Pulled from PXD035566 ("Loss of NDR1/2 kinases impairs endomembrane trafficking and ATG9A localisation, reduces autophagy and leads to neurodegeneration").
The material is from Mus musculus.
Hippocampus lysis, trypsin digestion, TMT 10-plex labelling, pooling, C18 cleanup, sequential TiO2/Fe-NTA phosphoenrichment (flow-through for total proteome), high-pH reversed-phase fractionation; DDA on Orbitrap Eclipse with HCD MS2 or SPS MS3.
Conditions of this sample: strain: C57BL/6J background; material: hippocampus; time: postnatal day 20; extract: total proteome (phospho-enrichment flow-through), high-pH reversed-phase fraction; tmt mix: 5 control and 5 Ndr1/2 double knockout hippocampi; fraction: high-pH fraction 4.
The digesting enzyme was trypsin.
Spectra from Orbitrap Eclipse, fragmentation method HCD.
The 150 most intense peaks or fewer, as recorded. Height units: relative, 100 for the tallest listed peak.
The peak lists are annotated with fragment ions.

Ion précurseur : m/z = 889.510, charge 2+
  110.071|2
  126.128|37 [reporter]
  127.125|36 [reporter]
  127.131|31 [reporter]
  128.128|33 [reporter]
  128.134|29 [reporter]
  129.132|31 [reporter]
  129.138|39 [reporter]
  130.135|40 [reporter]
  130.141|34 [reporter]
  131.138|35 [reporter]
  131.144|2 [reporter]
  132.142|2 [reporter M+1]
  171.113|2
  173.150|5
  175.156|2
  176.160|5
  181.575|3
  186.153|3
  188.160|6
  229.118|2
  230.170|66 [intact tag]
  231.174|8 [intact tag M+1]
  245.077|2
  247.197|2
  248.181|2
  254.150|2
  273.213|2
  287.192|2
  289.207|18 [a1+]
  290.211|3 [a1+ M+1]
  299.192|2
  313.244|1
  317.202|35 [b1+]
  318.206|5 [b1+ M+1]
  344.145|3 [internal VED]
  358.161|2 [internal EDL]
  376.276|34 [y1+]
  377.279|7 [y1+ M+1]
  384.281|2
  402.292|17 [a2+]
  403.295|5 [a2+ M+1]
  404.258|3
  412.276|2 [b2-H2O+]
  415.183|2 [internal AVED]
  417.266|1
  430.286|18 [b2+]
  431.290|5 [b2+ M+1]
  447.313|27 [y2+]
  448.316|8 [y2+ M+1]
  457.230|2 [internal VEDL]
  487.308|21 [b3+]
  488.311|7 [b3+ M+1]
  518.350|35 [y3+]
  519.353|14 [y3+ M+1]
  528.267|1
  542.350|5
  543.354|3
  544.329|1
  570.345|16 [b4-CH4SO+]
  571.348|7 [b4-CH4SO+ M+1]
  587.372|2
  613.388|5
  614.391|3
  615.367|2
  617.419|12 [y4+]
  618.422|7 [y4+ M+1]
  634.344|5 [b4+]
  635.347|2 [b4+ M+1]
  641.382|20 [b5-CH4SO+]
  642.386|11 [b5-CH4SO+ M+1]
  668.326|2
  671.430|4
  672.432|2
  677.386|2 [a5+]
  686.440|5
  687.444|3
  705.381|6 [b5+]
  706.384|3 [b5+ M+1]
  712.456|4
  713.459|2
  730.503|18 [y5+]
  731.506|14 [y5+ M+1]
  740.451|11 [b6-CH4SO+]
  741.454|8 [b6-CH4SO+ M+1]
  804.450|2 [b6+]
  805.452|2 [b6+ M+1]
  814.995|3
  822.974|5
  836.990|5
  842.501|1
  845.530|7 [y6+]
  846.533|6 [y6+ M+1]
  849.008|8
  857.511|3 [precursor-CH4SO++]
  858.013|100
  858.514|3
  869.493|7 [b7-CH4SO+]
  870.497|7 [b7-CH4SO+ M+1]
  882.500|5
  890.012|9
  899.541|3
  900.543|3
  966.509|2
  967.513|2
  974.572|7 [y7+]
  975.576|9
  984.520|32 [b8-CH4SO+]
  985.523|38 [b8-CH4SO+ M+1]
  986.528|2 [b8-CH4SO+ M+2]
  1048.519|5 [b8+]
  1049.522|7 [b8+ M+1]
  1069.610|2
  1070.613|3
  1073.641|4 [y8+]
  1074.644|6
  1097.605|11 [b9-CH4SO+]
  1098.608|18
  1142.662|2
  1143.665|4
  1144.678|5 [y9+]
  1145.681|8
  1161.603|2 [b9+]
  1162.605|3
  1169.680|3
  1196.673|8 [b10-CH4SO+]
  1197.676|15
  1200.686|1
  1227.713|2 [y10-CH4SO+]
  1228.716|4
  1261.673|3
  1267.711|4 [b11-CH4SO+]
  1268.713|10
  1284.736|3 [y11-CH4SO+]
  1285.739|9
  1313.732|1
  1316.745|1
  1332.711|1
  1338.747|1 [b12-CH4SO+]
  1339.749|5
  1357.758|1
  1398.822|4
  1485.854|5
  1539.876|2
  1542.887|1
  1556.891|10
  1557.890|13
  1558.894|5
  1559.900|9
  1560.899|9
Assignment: (tmt)-SLGM(ox)AVEDLVAAK(tmt)
Certainty: 99%
Theoretical neutral mass: 1777.0061 Da; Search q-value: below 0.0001; From protein: Ketimine reductase mu-crystallin (Crym, O54983); Protein positions: 291-303; Measured neutral mass: 1777.005 Da; Order taken from the database: none